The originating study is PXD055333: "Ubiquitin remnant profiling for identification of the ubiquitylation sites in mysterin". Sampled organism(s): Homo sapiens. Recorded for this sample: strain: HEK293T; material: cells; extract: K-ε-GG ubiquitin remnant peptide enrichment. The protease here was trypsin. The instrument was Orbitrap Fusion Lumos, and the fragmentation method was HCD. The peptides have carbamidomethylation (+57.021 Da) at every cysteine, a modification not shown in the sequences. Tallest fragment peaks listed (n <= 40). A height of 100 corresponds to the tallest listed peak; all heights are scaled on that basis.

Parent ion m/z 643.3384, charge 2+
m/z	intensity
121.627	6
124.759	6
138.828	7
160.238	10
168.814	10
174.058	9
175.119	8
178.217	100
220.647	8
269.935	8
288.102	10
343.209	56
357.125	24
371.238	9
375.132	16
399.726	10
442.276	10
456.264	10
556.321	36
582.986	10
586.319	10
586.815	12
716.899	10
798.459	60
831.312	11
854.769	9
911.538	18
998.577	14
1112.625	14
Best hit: [Acetyl]-MNSIK[GG]NVPAR (99%)
Mods: acetylation on the N-terminus and a diglycine remnant of ubiquitin on K5
Molecular formula: C53H92N18O17S
Calculated mass: 1284.6609 Da
Precursor mass error: +1.1 ppm
Bond coverage: 8 of 9
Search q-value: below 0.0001
Organism: Homo sapiens
Observed mass: 1284.662 Da
What each peak is: 798.459 = y(6); 343.209 = y(3); 556.321 = y(5); 357.125 = b(3)-H2O; 911.538 = y(7); 375.132 = b(3); 998.577 = y(8); 1112.625 = y(9); 442.276 = y(4); 288.102 = b(2); 174.058 = b(1); 175.119 = y(1)